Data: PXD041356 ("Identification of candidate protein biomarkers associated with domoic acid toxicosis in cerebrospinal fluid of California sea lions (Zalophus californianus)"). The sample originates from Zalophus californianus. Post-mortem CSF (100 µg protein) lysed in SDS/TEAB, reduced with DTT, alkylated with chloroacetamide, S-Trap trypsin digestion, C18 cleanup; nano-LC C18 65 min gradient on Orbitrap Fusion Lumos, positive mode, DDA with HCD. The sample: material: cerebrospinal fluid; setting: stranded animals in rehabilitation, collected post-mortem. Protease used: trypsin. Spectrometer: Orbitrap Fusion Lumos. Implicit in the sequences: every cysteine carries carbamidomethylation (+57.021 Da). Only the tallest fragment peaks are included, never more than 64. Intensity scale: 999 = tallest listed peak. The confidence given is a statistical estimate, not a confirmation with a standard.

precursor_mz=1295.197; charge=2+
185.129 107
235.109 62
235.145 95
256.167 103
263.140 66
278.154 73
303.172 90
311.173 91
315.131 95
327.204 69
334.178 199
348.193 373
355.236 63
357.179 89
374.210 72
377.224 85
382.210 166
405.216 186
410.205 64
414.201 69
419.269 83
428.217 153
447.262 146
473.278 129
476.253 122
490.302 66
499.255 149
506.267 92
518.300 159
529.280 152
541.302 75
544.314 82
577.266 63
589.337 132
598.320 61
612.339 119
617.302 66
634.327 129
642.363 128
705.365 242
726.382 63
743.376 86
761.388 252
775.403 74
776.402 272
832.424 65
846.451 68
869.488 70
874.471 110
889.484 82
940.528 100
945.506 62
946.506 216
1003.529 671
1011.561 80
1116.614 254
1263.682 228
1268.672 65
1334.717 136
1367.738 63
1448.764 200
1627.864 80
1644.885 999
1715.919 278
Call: LAYVAAGDLAPVNAFIGGLAAQEVMK
Probability: 99%
Formula: C118H189N29O34S
Calculated monoisotopic mass: 2588.3672 Da
Explained intensity: 80%
Source protein: Ubiquitin-like modifier-activating enzyme 1 (UBA1, A0A6J2E4P4)
Order taken from the database: L1-A2, G7-D8, P11-V12, M25-K26
Peak annotations:
- 278.15: y2
- 377.22: y3
- 506.27: y4
- 634.33: y5
- 705.37: y6
- 776.40: y7
- 889.48: y8
- 946.51: y9
- 1003.53: y10
- 1116.61: y11
- 1263.68: y12
- 1334.72: y13
- 1448.76: y14
- 1644.89: y16
- 1715.92: y17
- 185.13: b2
- 348.19: b3
- 447.26: b4
- 518.30: b5
- 589.34: b6
- 761.39: b8
- 874.47: b9
- 945.51: b10
- 617.30: y5-17
- 1627.86: y16-17
- 743.38: b8-18
- 419.27: a4
- 490.30: a5
- 235.11: internal AY
- 235.15: internal YV-28
- 256.17: internal LAA
- 263.14: internal YV
- 311.17: internal PVN
- 315.13: internal AAGD
- 334.18: internal AYV
- 357.18: internal QEV
- 382.21: internal APVN
- 405.22: internal AYVA
- 428.22: internal AQEV
- 529.28: internal PVNAF
- 642.36: internal PVNAFI